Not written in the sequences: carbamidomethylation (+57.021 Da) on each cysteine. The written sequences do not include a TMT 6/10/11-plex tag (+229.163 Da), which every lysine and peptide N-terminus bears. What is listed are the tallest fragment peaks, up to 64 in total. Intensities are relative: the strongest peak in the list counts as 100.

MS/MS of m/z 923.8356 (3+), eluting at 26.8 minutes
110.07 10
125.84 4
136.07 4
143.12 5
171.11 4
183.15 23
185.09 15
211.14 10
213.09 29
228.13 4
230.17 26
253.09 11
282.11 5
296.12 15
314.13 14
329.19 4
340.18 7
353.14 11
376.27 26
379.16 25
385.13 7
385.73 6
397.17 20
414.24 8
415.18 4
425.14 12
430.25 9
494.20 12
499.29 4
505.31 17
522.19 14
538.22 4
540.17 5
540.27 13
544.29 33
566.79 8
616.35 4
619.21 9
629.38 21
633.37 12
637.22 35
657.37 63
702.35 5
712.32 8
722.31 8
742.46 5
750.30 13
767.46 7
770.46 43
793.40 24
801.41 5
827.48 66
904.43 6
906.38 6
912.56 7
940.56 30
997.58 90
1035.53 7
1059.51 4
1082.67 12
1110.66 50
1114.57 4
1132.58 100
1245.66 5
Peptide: AENIIGLGLPDTTIPIECQEK - very strong
Formula: C116[13C]8H207N27[15N]2O39S
Bond coverage: 15 of 20
Matched peaks:
110.07 10 ?
125.84 4 ?
136.07 4 ?
143.12 5 int IG-28
171.11 4 int IG
183.15 23 int LP-28
185.09 15 int PD-28
211.14 10 int LP
213.09 29 int PD
228.13 4 int NI
230.17 26 cleaved tag
253.09 11 ?
282.11 5 ?
296.12 15 int PDT-18
314.13 14 int PDT
329.19 4 ?
340.18 7 int PIE
353.14 11 ?
376.27 26 y1
379.16 25 ?
385.13 7 ?
385.73 6 ?
397.17 20 ?
414.24 8 ?
415.18 4 int PDTT
425.14 12 ?
430.25 9 b2
494.20 12 ?
499.29 4 ?
505.31 17 y2
522.19 14 ?
538.22 4 ?
540.17 5 ?
540.27 13 ?
544.29 33 b3
566.79 8 y7^2
616.35 4 y3-17
619.21 9 ?
629.38 21 a4
633.37 12 y3
637.22 35 ?
657.37 63 b4
702.35 5 ?
712.32 8 ?
722.31 8 ?
742.46 5 a5
750.30 13 ?
767.46 7 ?
770.46 43 b5
793.40 24 y4
801.41 5 ?
827.48 66 b6
904.43 6 y5-18
906.38 6 ?
912.56 7 a7
940.56 30 b7
997.58 90 b8
1035.53 7 y6
1059.51 4 ?
1082.67 12 a9
1110.66 50 b9
1114.57 4 y7-18
1132.58 100 y7
1245.66 5 y8

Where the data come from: Proteins were subjected to digestion with trypsin. Fragmented using HCD.